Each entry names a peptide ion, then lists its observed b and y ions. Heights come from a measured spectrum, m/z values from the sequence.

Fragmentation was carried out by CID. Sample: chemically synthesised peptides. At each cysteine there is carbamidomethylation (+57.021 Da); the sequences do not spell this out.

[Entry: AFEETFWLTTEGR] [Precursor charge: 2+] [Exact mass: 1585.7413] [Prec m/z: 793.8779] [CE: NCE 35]
#,m/z,rel. int.,Annotation
1,232.140,50,y2
2,348.155,40,b3
3,361.183,120,y3
4,462.231,430,y4
5,477.198,70,b4
6,505.259,10,y8++
7,563.278,860,y5
8,578.246,180,b5
9,620.304,20,y10++
10,676.362,890,y6
11,684.825,190,y11++
12,725.314,450,b6
13,758.359,90,y12++
14,862.442,1000,y7
15,911.393,310,b7
16,1009.510,470,y8
17,1024.477,470,b8
18,1110.558,220,y9
19,1125.525,270,b9
20,1226.573,70,b10
21,1239.600,150,y10
22,1355.615,80,b11
23,1368.643,60,y11
24,1412.637,50,b12

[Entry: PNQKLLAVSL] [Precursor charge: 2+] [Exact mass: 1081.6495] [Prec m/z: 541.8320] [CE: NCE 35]
#,m/z,rel. int.,Annotation
1,212.103,93,b2
2,219.134,680,y2
3,318.202,120,y3
4,340.162,147,b3
5,372.255,27,y7++
6,383.235,120,b7++
7,389.239,120,y4
8,432.769,560,b8++
9,436.284,27,y8++
10,468.257,160,b4
11,476.285,520,b9++
12,493.306,40,y9++
13,502.324,107,y5
14,581.341,120,b5
15,615.408,40,y6
16,694.425,453,b6
17,743.503,80,y7
18,765.462,320,b7
19,864.530,1000,b8
20,871.561,160,y8
21,951.562,53,b9
22,985.604,80,y9

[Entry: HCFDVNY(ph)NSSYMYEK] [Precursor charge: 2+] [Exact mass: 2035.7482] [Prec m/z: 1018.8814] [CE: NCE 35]
#,m/z,rel. int.,Annotation
1,298.097,200,b2
2,439.219,400,y3
3,445.165,140,b3
4,454.197,10,y7++
5,508.670,30,b7++
6,511.218,10,y8++
7,560.192,600,b4
8,565.692,60,b8++
9,570.259,480,y4
10,609.208,100,b9++
11,632.733,50,y9++
12,652.724,30,b10++
13,659.261,420,b5
14,689.755,30,y10++
15,733.323,370,y5
16,734.255,210,b11++
17,739.289,30,y11++
18,773.304,290,b6
19,799.776,70,b12++
20,820.355,250,y6
21,870.337,100,y13++
22,881.307,90,b13++
23,907.387,360,y7
24,945.829,140,b14++
25,950.352,430,y14++
26,1021.430,30,y8
27,1130.376,280,b8
28,1217.408,180,b9
29,1264.459,410,y9
30,1304.440,100,b10
31,1378.502,1000,y10
32,1467.504,310,b11
33,1477.571,740,y11
34,1592.597,600,y12
35,1598.544,470,b12
36,1739.666,740,y13
37,1761.607,210,b13
38,1890.650,160,b14
39,1899.697,70,y14